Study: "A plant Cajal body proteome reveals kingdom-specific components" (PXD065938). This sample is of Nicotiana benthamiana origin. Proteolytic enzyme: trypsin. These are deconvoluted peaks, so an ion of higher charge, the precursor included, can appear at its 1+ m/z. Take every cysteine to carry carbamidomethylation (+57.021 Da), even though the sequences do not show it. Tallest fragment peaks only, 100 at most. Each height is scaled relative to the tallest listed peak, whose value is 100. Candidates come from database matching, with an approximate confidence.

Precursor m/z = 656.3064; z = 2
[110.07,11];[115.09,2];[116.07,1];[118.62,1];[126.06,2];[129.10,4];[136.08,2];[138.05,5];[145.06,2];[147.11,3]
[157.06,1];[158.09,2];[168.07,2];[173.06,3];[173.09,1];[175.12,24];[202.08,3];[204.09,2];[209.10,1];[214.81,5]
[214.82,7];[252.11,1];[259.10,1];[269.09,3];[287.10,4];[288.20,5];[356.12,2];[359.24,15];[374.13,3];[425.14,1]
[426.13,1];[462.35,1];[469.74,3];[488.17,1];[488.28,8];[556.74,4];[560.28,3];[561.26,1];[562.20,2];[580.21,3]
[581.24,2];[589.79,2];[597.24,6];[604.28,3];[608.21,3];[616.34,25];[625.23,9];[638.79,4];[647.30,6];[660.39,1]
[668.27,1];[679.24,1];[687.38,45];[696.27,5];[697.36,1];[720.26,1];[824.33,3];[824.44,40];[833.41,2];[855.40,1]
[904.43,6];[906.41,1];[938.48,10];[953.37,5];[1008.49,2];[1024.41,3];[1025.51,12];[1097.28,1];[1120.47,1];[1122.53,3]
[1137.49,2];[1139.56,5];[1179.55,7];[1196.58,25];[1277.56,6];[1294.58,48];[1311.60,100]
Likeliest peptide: DGNSNHAQEALR
Est. probability: 0.99
PTMs: none; Theoretical neutral mass: 1310.5963 Da; Mass error: +1.5 ppm; Cleavages seen: 11 of 11; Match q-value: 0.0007; Protein match: 60S ribosomal protein L10 (LOC104222835, A0A1U7WCS2)
Fragment matches:
mz,ion
175.12,y1 +R
288.20,y2 +L
359.24,y3 +A
488.28,y4 +E
616.34,y5 +Q
687.38,y6 +A
824.44,y7 +H
938.48,y8 +N
469.74,y8^2+
1025.51,y9 +S
1139.56,y10 +N
1196.58,y11 +G
173.06,b2 +DG
287.10,b3 +N
374.13,b4 +S
488.17,b5 +N
625.23,b6 +H
696.27,b7 +A
824.33,b8 +Q
953.37,b9 +E
1024.41,b10 +A
1137.49,b11 +L
158.09,y1-NH3
1008.49,y9-NH3
1122.53,y10-NH3
1179.55,y11-NH3
589.79,y11-H2O^2+
269.09,b3-H2O
356.12,b4-H2O
608.21,b6-NH3
679.24,b7-NH3
1120.47,b11-NH3
145.06,a2
259.10,a3
597.24,a6
668.27,a7
647.30,parent-H2O^2+
1311.60,parent
202.08,internal-NS
209.10,internal-HA
252.11,internal-NH
110.07,H immonium